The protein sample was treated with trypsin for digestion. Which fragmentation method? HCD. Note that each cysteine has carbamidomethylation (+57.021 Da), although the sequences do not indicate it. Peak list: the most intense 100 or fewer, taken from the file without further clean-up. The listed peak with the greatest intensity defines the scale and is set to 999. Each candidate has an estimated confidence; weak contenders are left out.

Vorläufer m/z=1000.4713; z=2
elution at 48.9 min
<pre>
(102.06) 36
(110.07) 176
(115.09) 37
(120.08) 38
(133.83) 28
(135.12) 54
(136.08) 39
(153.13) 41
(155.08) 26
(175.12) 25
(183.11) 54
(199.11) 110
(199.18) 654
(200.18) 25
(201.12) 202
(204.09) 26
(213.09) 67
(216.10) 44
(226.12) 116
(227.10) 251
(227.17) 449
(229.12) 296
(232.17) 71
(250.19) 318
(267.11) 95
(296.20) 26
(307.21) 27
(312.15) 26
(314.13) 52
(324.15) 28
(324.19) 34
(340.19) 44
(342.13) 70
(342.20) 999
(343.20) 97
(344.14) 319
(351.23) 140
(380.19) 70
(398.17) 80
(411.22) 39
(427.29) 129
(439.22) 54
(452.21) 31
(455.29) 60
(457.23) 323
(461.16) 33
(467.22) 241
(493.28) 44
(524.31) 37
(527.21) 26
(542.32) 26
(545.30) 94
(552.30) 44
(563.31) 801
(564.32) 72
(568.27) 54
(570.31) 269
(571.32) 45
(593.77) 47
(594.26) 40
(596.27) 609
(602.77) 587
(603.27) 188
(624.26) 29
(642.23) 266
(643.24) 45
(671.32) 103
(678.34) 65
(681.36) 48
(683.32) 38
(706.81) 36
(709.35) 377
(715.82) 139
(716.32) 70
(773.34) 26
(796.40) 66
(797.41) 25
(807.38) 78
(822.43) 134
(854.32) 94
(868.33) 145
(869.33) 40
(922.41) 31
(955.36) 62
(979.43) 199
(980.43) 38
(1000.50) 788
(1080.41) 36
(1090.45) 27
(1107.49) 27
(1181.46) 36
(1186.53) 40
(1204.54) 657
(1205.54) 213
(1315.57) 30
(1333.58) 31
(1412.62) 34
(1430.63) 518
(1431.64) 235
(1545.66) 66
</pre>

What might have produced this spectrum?
LLDLDPEPQGDEDPDTPK(+6.02), 0.99

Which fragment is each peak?
ion	m/z
y(1) +K(+6.02)	153.13
y(2) +P	250.19
y(3) +T	351.23
y(5) +PD	563.31
y(6) +D	678.34
y(7) +E	807.38
y(8) +D	922.41
y(9) +G	979.43
y(10) +Q	1107.49
y(11) +P	1204.54
y(11)^2	602.77
y(12) +E	1333.58
y(13) +P	1430.63
y(13)^2	715.82
y(14) +D	1545.66
y(14)^2	773.34
b(2) +LL	227.17
b(3) +D	342.20
b(4) +L	455.29
b(5) +D	570.31
b(7) +PE	796.40
y(1)-18	135.12
y(2)-18	232.17
y(5)-18	545.30
y(10)-17	1090.45
y(11)-18	1186.53
y(11)-18^2	593.77
y(11)-17^2	594.26
y(12)-18	1315.57
y(13)-18	1412.62
y(13)-18^2	706.81
b(3)-18	324.19
b(5)-18	552.30
a(2)	199.18
a(4)	427.29
a(5)	542.32
int. TP	199.11
int. LD-28	201.12
int. DP	213.09
int. PQ	226.12
int. PE	227.10
int. LD	229.12
int. PDT	314.13
int. PEP	324.15
int. DPE	342.13
int. DLD	344.14
int. PQGD	398.17
int. PEPQ	452.21
int. LDLD	457.23
int. PQGDE	527.21
int. PEPQGD	624.26
int. PQGDED	642.23
imm(E)	102.06
a(2) M+1	200.18
b(3) M+1	343.20
y(5) M+1	564.32
b(5) M+1	571.32
y(11)^2 M+1	603.27
int. PQGDED M+1	643.24
y(13)^2 M+1	716.32
b(7) M+1	797.41
y(9) M+1	980.43
y(11) M+1	1205.54
y(13) M+1	1431.64